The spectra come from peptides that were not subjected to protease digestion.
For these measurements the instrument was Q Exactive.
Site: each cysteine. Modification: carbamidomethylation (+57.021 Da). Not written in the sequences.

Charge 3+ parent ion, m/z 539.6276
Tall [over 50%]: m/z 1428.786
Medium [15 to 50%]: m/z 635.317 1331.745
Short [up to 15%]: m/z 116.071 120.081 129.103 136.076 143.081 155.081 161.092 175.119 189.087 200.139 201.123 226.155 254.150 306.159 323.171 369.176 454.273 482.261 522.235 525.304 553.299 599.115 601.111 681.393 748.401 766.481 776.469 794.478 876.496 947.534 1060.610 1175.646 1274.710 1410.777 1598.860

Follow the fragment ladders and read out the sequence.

The precursor is at m/z 539.6276, its charge is 3+, and its neutral mass is 1615.861 Da.

y series, read from the C-terminus, starting from water plus a proton (19.018):
y1 175.119: +156.101 = R
y2 306.159: +131.040 = M
y4 522.235: +216.076 = a gap (could be D + T, or E + S, in either order)
y5 635.317: +113.082 = L/I
y6 748.401: +113.084 = L/I
y7 876.496: +128.095 = K
y8 947.534: +71.038 = A
y9 1060.610: +113.076 = L/I
y10 1175.646: +115.036 = D
y11 1274.710: +99.064 = V
y12 1331.745: +57.035 = G
y13 1428.786: +97.041 = P
Between the last y ion and the whole peptide (MH+): 188.08 = a gap (could be S + T, in either order)

Combined: {188.08}PGVDLAKLL{216.076}MR. These steps give only the mass of each gap. Mass does not tell L from I, so L stands for either.

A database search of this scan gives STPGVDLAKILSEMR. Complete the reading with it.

Gap 188.08 -> ST (188.080)
Gap 216.076 -> SE (216.075)
Peptide mass: 1615.860 Da (calculated).

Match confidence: high, 99%
Fragment assignments: y(13) = 1428.786; y(12) = 1331.745; y(5) = 635.317; y(6) = 748.401; y(4) = 522.235; a(2) = 161.092; y(7) = 876.496; y(10) = 1175.646; b(2) = 189.087; y(8) = 947.534; int PGVD = 369.176; y(2) = 306.159; y(9) = 1060.610; y(11) = 1274.710; int PGVDLA = 553.299; int PG = 155.081; int PGV = 254.150; int PGVDL = 482.261; y(13)-H2O = 1410.777; y(1) = 175.119; int AK = 200.139; int LS = 201.123